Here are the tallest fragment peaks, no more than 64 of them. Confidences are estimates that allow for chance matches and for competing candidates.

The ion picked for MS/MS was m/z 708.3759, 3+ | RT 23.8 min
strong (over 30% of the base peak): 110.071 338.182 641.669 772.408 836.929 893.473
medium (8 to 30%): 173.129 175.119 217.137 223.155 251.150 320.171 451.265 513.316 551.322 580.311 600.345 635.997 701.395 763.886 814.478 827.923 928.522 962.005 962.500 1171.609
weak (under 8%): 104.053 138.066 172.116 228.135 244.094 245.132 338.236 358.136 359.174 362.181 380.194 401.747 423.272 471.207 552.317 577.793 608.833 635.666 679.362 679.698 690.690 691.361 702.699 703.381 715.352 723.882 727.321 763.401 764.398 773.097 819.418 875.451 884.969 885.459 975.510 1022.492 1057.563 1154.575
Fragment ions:
- y1 +R, 175.119
- y6²⁺, 401.747
- y9²⁺ +AVE, 551.322
- y10²⁺ +D, 608.833
- y12²⁺ +TE, 723.882
- y13²⁺ +P, 772.408
- y14²⁺ +E, 836.929
- y15²⁺ +I, 893.473
- y16²⁺ +H, 962.005
- y16³⁺, 641.669
- y17³⁺ +L, 679.362
- b3 +SLH, 338.182
- b4 +I, 451.265
- b5 +E, 580.311
- b9, 1022.492
- y13-H2O²⁺, 763.401
- y13-NH3²⁺, 763.886
- y14-H2O²⁺, 827.923
- y15-NH3²⁺, 884.969
- b3-H2O, 320.171
- a2, 173.129
- a4, 423.272
- a5, 552.317
- precursor-NH3³⁺, 702.699
- LH-CO internal, 223.155
- LH internal, 251.150
- HIE-H2O internal, 362.181
- HIE internal, 380.194
- imm. H, 110.071
- y17³⁺+i, 679.698
- y16²⁺+i, 962.500
Best match: SLHIEPTEDAVETLRKER
Match confidence: 98%
Mods: none; Molecular formula: C90H151N27O32; Monoisotopic mass: 2122.1018 Da; Bonds covered: 10 of 17; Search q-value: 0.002; Precursor neutral mass: 2122.106 Da; Order not fixed by the main ion series: T7-E8, A10-E12, T13-E17
Apparently also in the isolation window: MINENLTSPQLR, 2+, precursor 708.37. Ions: b2 245.132, b3 359.174, y4 513.316, y5 600.345, y6 701.395, y7 814.478, y8 928.522, y9 1057.563, y10 1171.609

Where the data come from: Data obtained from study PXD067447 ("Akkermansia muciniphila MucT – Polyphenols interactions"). The specimen is from Akkermansia muciniphila ATCC BAA-835. The sample: strain: MucT (ATCC BAA-835); material: cells; medium: basal medium; treatment: vehicle control; time: 12 h. The digestion used trypsin. Instrument and fragmentation method: Orbitrap Exploris 480, HCD.